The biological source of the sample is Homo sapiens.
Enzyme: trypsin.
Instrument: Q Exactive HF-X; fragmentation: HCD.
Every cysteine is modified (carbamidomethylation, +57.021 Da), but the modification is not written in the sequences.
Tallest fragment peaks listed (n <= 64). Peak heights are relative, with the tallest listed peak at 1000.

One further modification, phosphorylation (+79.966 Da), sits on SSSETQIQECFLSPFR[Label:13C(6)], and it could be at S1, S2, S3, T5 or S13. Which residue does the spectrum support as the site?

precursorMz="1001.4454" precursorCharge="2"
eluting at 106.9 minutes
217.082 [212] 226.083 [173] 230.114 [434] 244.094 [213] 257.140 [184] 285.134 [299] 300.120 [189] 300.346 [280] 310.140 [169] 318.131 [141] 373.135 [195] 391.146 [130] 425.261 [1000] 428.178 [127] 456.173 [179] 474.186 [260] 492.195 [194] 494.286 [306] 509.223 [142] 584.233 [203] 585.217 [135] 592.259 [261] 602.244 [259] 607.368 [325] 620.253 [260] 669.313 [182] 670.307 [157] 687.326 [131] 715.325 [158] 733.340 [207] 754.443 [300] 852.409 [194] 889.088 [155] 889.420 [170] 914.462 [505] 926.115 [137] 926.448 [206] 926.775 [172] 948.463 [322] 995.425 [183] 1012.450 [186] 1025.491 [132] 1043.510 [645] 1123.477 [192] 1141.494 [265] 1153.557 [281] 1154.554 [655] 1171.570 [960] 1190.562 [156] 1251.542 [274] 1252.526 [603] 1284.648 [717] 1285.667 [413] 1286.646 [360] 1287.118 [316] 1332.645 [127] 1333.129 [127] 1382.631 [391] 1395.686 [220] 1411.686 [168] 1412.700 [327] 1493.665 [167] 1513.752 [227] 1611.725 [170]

The peptide is SSSETQIQECFLS[Phospho]PFR[Label:13C(6)], with the modification on S13. The ion evidence from y4 at 592.259, y8 at 1141.494 and y10 at 1382.631 matches a modified S13 and not a modification on T5. The modification must be on S13, not on S3, to fit y4 at 592.259, y8 at 1141.494 and y10 at 1382.631. Ion evidence (y4 at 592.259, y8 at 1141.494 and y10 at 1382.631) fits S13, not S2.

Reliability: 99%
Fragment ions: 425.261 is y3 +PFR[Label:13C(6)] | 592.259 is y4 +S[Phospho] | 852.409 is y6 +FL | 1012.450 is y7 +C | 1141.494 is y8 +E | 1382.631 is y10 +IQ | 1611.725 is y12 +TQ | 391.146 is b4 | 492.195 is b5 +T | 620.253 is b6 +Q | 733.340 is b7 +I | 494.286 is y4-H3PO4 | 607.368 is y5-H3PO4 | 687.326 is y5-H2O | 754.443 is y6-H3PO4 | 914.462 is y7-H3PO4 | 995.425 is y7-NH3 | 1043.510 is y8-H3PO4 | 1123.477 is y8-H2O | 1171.570 is y9-H3PO4 | 1251.542 is y9-H2O | 1252.526 is y9-NH3 | 1284.648 is y10-H3PO4 | 1412.700 is y11-H3PO4 | 1493.665 is y11-NH3 | 1513.752 is y12-H3PO4 | 244.094 is b3-H2O | 373.135 is b4-H2O | 474.186 is b5-H2O | 602.244 is b6-H2O | 715.325 is b7-H2O | 217.082 is internal SE | 230.114 is internal TQ | 300.120 is internal SET-H2O | 318.131 is internal SET